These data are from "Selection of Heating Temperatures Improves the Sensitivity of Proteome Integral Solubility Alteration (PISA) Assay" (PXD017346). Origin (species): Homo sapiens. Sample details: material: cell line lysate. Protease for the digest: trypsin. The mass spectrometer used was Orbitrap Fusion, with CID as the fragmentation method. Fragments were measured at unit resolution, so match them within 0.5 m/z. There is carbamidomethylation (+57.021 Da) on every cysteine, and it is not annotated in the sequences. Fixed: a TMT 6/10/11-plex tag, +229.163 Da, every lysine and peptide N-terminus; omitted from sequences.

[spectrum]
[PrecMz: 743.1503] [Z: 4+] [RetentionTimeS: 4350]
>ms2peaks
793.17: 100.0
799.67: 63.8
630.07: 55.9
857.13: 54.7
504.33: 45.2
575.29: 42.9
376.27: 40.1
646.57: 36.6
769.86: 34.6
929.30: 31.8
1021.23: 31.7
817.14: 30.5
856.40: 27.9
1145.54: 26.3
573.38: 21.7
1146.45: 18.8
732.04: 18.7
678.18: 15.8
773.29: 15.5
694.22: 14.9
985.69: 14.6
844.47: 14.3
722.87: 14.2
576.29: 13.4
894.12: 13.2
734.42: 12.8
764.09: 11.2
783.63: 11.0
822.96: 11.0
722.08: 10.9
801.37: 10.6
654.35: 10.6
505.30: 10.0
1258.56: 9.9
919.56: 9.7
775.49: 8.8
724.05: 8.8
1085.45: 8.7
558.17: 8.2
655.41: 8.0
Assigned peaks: 376.27 = y(1) +K | 504.33 = y(2) +Q | 575.29 = y(3) +A | 646.57 = y(4) +A | 678.18 = y(12)²⁺ | 764.09 = y(14)²⁺ +TA | 856.40 = y(16)²⁺ +QG | 1085.45 = y(20)²⁺ | 654.35 = b(3) +YCT | 801.37 = b(4) +F | 1145.54 = b(7) +NDD | 573.38 = b(7)²⁺ | 1258.56 = b(8) +I | 985.69 = b(16)²⁺ | 1021.23 = b(17)²⁺ +A | 783.63 = y(15)-H2O²⁺ | 799.67 = b(12)-H2O²⁺ | 773.29 = a(4) or b(11)²⁺ | 929.30 = b(15)²⁺ or y(7) | 505.30 = y(2)+i | 576.29 = y(3)+i | 1146.45 = b(7)+i
Proposed peptides:
- YCTFNDDIQGTAAVALAGLLAAQK | probable
PTMs: only the fixed ones; Cleavages seen: 12 of 23; Protein's organism: Homo sapiens; Measured neutral mass: 2968.572 Da